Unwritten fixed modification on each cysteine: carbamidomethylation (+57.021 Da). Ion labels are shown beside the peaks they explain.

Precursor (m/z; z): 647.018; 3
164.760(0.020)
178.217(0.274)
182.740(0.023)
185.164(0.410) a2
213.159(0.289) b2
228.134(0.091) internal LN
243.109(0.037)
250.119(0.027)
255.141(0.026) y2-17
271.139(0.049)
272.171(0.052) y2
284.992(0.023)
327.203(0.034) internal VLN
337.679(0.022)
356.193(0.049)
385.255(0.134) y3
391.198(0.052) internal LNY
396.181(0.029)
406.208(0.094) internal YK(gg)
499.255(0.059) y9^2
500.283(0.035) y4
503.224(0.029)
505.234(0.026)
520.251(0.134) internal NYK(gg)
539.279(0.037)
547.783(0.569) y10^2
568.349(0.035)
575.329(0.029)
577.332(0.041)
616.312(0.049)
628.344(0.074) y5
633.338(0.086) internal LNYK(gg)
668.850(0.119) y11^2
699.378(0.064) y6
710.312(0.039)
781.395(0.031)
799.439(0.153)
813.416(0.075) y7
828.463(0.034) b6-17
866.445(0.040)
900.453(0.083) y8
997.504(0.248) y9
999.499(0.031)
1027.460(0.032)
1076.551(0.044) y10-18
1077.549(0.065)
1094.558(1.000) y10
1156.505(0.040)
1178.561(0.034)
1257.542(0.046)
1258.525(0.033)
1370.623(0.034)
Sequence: LVLNYK(gg)PPSNAQDLPR
ID confidence: high, 99%
Formula: C86H139N25O26; Protein match: Ubiquitin carboxyl-terminal hydrolase 25 (USP25, Q9UHP3); Protein positions: 196-211; Organism: Homo sapiens; Order not shown by the fragments: L1-V2, L3-Y5, P15-R16

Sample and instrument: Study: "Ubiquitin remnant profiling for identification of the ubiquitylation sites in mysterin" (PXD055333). The sample derives from Homo sapiens. Experimental condition: strain: HEK293T; material: cells; genotype: mysterin RING finger and RZ finger mutant (H4014N/H4509A) overexpression; extract: K-ε-GG ubiquitin remnant peptide enrichment. Enzyme used for proteolysis: trypsin. Acquisition details: instrument Orbitrap Fusion Lumos, fragmentation HCD.